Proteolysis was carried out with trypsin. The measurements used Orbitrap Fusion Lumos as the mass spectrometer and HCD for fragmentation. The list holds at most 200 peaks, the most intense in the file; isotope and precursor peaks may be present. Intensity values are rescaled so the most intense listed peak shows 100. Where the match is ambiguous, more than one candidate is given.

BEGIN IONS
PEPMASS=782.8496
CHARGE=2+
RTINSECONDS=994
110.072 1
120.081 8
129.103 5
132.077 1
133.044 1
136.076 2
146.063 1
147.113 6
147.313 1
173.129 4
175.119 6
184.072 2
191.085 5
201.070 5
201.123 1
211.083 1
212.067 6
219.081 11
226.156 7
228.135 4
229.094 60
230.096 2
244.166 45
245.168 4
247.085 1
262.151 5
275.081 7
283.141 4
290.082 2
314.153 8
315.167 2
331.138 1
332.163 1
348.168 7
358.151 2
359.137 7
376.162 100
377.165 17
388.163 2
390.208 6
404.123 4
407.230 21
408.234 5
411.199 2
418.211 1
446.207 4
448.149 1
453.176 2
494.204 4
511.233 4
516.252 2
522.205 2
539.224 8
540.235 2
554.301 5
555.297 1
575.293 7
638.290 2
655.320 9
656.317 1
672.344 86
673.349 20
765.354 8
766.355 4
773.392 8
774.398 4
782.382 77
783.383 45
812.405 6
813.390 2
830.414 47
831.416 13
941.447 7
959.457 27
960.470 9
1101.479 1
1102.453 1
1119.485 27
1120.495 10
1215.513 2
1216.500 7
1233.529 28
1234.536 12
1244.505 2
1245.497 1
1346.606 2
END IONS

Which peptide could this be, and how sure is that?
MSINC(+57.02)EGTPGQQSR
Est. probability: 99%
Other possibilities: none found

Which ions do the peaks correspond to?
175.12 -> y1, 262.15 -> y2, 390.21 -> y3, 575.29 -> y5, 672.34 -> y6, 773.39 -> y7, 830.41 -> y8, 959.46 -> y9, 1119.49 -> y10, 1233.53 -> y11, 1346.61 -> y12, 219.08 -> b2, 332.16 -> b3, 446.21 -> b4, 655.32 -> y6-NH3, 812.41 -> y8-H2O, 813.39 -> y8-NH3, 941.45 -> y9-H2O, 1101.48 -> y10-H2O, 1102.45 -> y10-NH3, 1215.51 -> y11-H2O, 1216.50 -> y11-NH3, 201.07 -> b2-H2O, 314.15 -> b3-H2O, 191.09 -> a2, 418.21 -> a4, 173.13 -> int(SI-CO), 201.12 -> int(SI), 228.14 -> int(IN), 247.09 -> int(NC(+57.02)-CO), 275.08 -> int(NC(+57.02)), 283.14 -> int(PGQ), 290.08 -> int(C(+57.02)E), 315.17 -> int(SIN), 388.16 -> int(INC(+57.02)), 404.12 -> int(NC(+57.02)E), 411.20 -> int(PGQQ), 448.15 -> int(C(+57.02)EGT), 133.04 -> imm C(cam), 673.35 -> y6 M+1, 774.40 -> y7 M+1, 831.42 -> y8 M+1, 1120.50 -> y10 M+1, 1234.54 -> y11 M+1

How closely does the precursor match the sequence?
The calculated m/z equals 782.8458; accordingly, the error equals +4.9 ppm.